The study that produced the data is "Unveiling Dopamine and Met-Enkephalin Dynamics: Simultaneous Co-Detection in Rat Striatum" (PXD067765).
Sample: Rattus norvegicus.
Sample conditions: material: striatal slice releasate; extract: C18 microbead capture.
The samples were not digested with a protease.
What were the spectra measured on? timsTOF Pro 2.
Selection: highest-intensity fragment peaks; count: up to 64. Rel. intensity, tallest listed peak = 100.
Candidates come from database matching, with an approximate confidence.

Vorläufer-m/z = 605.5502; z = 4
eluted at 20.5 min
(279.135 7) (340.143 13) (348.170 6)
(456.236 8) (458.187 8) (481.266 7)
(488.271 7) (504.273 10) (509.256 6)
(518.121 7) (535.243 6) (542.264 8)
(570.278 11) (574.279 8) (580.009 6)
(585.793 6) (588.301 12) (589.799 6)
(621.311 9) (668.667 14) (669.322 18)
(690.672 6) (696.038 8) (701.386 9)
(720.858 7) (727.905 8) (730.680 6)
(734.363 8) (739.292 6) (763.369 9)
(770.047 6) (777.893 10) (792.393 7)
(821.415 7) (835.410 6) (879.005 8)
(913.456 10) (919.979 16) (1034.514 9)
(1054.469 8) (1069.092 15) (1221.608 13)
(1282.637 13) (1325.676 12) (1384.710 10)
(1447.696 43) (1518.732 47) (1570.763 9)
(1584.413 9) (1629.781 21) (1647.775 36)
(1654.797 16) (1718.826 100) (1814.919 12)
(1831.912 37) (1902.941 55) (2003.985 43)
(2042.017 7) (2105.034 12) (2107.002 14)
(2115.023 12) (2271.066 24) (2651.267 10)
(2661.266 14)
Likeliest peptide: LSNTTAIAEAWARLDHKFDLM(ox) [almost certain]
Formula: C107H167N29O33S | Theoretical neutral mass: 2418.2002 Da | Bond coverage: 11 of 20 | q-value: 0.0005 | Stretches of unproven order: L1-N3, W11-R13, L14-H16, K17-D19, L20-M21
Peak annotations:
(279.135 7)[y2] (340.143 13)[?] (348.170 6)[?]
(456.236 8)[?] (458.187 8)[?] (481.266 7)[?]
(488.271 7)[?] (504.273 10)[KFDL internal] (509.256 6)[?]
(518.121 7)[?] (535.243 6)[?] (542.264 8)[?]
(570.278 11)[b6-H2O] (574.279 8)[?] (580.009 6)[?]
(585.793 6)[?] (588.301 12)[b6] (589.799 6)[?]
(621.311 9)[?] (668.667 14)[y17(3+)] (669.322 18)[y5]
(690.672 6)[?] (696.038 8)[?] (701.386 9)[b7]
(720.858 7)[?] (727.905 8)[?] (730.680 6)[?]
(734.363 8)[?] (739.292 6)[?] (763.369 9)[?]
(770.047 6)[?] (777.893 10)[?] (792.393 7)[?]
(821.415 7)[?] (835.410 6)[?] (879.005 8)[?]
(913.456 10)[?] (919.979 16)[?] (1034.514 9)[y8]
(1054.469 8)[?] (1069.092 15)[?] (1221.608 13)[?]
(1282.637 13)[?] (1325.676 12)[?] (1384.710 10)[?]
(1447.696 43)[y11] (1518.732 47)[y12] (1570.763 9)[?]
(1584.413 9)[?] (1629.781 21)[y13-H2O] (1647.775 36)[y13]
(1654.797 16)[?] (1718.826 100)[y14] (1814.919 12)[y15-NH3]
(1831.912 37)[y15] (1902.941 55)[y16] (2003.985 43)[y17]
(2042.017 7)[?] (2105.034 12)[y18] (2107.002 14)[?]
(2115.023 12)[?] (2271.066 24)[?] (2651.267 10)[?]
(2661.266 14)[?]